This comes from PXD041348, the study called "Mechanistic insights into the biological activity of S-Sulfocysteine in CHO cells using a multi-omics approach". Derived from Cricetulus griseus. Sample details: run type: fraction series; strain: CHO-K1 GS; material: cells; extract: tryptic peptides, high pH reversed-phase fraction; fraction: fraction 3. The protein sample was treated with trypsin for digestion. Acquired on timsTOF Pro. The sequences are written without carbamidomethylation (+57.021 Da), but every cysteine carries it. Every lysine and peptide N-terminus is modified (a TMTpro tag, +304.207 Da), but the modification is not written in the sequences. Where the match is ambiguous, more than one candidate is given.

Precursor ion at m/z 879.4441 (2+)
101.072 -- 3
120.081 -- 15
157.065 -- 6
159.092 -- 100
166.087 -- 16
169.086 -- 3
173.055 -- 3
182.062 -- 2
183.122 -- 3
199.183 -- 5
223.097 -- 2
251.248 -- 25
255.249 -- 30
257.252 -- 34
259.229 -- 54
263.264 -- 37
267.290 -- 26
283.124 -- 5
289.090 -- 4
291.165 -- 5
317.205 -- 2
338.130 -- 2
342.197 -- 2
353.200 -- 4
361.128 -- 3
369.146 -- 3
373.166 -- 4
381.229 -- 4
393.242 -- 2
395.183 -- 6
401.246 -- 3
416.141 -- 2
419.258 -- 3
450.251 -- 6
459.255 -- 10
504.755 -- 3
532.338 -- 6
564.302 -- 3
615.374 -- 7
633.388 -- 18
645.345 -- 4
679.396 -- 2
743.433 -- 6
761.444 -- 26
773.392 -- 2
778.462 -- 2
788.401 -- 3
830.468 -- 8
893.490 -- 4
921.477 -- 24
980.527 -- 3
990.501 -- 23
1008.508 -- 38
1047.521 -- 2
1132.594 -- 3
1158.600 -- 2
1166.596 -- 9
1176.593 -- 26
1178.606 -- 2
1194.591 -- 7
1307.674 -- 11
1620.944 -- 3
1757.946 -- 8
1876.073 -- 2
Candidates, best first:
* NLTQCSWLLDGF, probability 99%
PTMs: only the fixed ones
Chemical formula: C73[13C]7H121N17[15N]2O23S
Intensity explained: 50%
Bonds covered: 10 of 11
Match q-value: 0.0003
Protein match: GTP:AMP phosphotransferase AK3, mitochondrial (Ak3, G3HS21)
Location: 81-92
Measured neutral mass: 1756.874 Da
Termini: one end was not made by the enzyme
Order not fixed by the main ion series: D10-G11
Peak assignments:
101.072 imm(Q)
120.081 imm(F)
159.092 imm(W)
166.087 y1
173.055 internal DG
338.130 y3
419.258 b1
532.338 b2
564.302 y5
615.374 b3-H2O
633.388 b3
743.433 b4-H2O
761.444 b4
921.477 b5
990.501 b6-H2O
1008.508 b6
1166.596 a7
1176.593 b7-H2O
1194.591 b7
1307.674 b8